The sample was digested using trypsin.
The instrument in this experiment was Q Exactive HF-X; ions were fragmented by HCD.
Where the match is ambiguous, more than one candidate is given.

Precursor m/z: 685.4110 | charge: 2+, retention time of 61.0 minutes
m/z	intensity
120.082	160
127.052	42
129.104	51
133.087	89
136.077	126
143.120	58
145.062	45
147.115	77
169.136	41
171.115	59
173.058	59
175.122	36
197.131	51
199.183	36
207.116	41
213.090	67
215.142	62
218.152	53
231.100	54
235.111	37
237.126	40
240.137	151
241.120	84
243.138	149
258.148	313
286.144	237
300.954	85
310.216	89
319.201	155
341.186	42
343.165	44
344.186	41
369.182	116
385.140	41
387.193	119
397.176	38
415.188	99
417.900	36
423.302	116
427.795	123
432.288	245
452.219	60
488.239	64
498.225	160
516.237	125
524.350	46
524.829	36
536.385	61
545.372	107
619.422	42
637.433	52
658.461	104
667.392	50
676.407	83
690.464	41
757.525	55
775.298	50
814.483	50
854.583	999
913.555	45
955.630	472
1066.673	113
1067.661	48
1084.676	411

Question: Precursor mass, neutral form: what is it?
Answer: Result 1368.807 Da; calc: (m/z − 1.00728) × 2.

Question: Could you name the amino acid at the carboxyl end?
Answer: Lysine, symbol K.

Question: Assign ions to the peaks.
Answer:
854.583  y8+
955.630  y9+
1084.676  y10+
258.148  a3+
432.288  y4+
286.144  b3+
498.225  b5-H2O+
319.201  y3+
243.138  internal IE
516.237  b5+
427.795  y8++
387.193  a4+
423.302  internal PVLI
1066.673  y10-H2O+
545.372  y5+
658.461  y6+
415.188  b4+
310.216  internal PVL
676.407  precursor-H2O++
147.115  y1+
213.090  internal ET-H2O
488.239  a5+
215.142  internal LT
536.385  internal PVLIL
173.058  b2+
171.115  internal GI
143.120  internal GI-CO
757.525  y7+
231.100  internal ET
218.152  y2+
637.433  internal PVLILT
197.131  internal PV
129.104  y1-H2O+
145.062  a2+
344.186  internal IET
169.136  internal PV-CO
397.176  b4-H2O+

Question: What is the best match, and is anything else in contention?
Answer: N[Deamidated]GIETPVLILTAK (very strong)

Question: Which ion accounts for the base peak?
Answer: Ion y8+ is the peak at m/z 854.583: the last 8 residues (PVLILTAK), charge 1+.

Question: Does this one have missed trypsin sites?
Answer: No missed cleavages.

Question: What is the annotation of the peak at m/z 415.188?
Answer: m/z 415.188 = b4+; the first 4 residues (NGIE), charge 1+.

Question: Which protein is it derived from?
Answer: Two-component system regulator (C122C_1500, A0ABM9V6X1, Leuconostoc gasicomitatum), residues 72 to 84; it is shared, with other genes numbering 1.